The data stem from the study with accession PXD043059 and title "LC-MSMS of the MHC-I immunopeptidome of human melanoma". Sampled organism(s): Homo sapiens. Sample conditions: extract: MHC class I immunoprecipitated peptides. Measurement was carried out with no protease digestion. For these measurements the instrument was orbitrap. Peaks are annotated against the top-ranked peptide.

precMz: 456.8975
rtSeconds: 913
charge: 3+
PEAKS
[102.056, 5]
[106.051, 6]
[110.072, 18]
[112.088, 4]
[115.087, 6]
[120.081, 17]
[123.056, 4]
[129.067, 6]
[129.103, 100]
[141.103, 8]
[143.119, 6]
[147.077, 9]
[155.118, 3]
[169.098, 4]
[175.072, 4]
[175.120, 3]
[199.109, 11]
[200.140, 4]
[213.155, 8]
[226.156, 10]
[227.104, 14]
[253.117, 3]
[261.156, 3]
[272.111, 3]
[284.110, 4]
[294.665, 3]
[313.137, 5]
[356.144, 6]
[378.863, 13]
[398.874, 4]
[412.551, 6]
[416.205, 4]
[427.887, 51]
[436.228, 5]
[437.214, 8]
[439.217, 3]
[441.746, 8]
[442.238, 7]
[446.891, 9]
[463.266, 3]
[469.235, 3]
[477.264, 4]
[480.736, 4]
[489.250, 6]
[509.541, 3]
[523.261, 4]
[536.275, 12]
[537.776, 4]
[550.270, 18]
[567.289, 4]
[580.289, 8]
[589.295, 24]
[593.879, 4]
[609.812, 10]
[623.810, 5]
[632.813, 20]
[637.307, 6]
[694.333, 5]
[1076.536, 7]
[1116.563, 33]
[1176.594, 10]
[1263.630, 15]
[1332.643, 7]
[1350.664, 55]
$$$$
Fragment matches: 106.051 is y1 +S, 253.117 is y2 +F, 523.261 is y5 +GGR, 580.289 is y6 +G, 637.307 is y7 +G, 694.333 is y8 +G, 469.235 is y10++ +RS, 398.874 is y12+++ +TR, 427.887 is y13+++ +S, 175.072 is b2 +SS, 294.665 is b5++ +TRR, 480.736 is b11++, 1116.563 is b12 +R, 1263.630 is b13 +F, 1076.536 is y11-NH3, 1176.594 is y12-H2O, 589.295 is y12-NH3++, 632.813 is y13-NH3++, 550.270 is b12-NH3++, 623.810 is b13-NH3++, 147.077 is a2, 112.088 is imm R-NH3, 120.081 is imm F
Leading candidate: SSTRRSGGGGGRFS (0.99)
PTMs: none | Formula: C53H89N23O20 | Explained intensity: 39% | Order not shown by the fragments: T3-R4